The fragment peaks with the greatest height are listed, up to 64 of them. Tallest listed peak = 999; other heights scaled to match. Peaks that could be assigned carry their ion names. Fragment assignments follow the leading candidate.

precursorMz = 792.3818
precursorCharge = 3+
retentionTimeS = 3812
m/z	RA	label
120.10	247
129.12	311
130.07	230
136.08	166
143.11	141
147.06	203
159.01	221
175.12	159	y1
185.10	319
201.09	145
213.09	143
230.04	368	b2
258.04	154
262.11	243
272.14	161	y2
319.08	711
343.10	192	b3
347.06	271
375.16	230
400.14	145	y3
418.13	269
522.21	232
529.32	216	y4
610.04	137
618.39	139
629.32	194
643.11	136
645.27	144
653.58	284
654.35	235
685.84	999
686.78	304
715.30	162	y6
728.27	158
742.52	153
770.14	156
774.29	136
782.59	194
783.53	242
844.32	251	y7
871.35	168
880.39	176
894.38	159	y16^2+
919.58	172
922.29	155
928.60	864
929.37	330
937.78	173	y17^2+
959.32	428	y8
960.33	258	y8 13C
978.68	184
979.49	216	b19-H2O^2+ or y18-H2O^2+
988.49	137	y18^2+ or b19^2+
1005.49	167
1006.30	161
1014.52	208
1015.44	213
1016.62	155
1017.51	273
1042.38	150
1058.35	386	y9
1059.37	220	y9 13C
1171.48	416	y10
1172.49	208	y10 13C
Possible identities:
1. NDLGTSSSEAEILVDEADEKPR (prob. 99%)
Theoretical neutral mass: 2374.1136 Da
Share of listed intensity explained: 27%
Bond coverage: 13 of 21
Source protein: non-specific serine/threonine protein kinase (A0A913YCT5)
Order not shown by the fragments: N1-D2, G4-T5, S7-I12, A17-D18

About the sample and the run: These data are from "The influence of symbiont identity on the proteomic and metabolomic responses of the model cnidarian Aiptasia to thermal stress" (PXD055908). The material is from Exaiptasia diaphana. Conditions of this sample: material: host tissue fraction (symbionts removed). For digestion, trypsin was used. These are HCD spectra acquired on Orbitrap Fusion Lumos. Expect fragment mass errors of up to 0.5 m/z.